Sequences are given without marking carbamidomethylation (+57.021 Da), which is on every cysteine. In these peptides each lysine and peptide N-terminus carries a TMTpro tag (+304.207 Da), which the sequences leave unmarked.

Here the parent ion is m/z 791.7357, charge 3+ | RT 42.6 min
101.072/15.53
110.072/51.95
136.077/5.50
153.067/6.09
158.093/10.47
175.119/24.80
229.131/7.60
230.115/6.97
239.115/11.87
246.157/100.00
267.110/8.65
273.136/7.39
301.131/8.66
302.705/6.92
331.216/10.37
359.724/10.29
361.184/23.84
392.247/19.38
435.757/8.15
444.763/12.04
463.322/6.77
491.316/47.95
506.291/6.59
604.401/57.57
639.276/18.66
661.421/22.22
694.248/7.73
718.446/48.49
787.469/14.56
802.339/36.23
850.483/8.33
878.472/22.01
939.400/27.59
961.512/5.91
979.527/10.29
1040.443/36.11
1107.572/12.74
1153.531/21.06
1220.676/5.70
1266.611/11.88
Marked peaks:
- imm Q, 101.072
- imm H, 110.072
- imm Y, 136.077
- y1-NH3, 158.093
- y1, 175.119
- y2-NH3, 229.131
- internal TQ, 230.115
- internal TH, 239.115
- y2, 246.157
- internal HY-CO, 273.136
- internal HY, 301.131
- y3, 361.184
- b1, 392.247
- a2, 463.322
- b2, 491.316
- b3, 604.401
- y5, 639.276
- b4, 661.421
- b5, 718.446
- y6, 802.339
- a6, 850.483
- b6, 878.472
- y7, 939.400
- b7-H2O, 961.512
- b7, 979.527
- y8, 1040.443
- b8, 1107.572
- y9, 1153.531
- b9, 1220.676
- y10, 1266.611
Match: SVIGGCTQLLTHYYDDAR (confident, 99%)
PTMs: only the fixed ones; Molecular formula: C97[13C]7H162N26[15N]2O33S; Calculated mass: 2372.1755 Da; Precursor mass error: +4.1 ppm; Matched intensity: 88%; Bonds covered: 16 of 17; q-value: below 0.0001; Protein: Long-chain-fatty-acid--CoA ligase 6 (Acsl6, Q91WC3); Location: 73-90; Species: Mus musculus; Measured neutral mass: 2372.185 Da; Residues the ladder does not order: Y14-D15

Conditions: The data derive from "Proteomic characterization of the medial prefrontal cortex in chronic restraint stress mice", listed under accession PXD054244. Sampled organism(s): Mus musculus. Recorded for this sample: material: medial prefrontal cortex. Digestion enzyme: trypsin. Spectra were acquired on Orbitrap Fusion Lumos.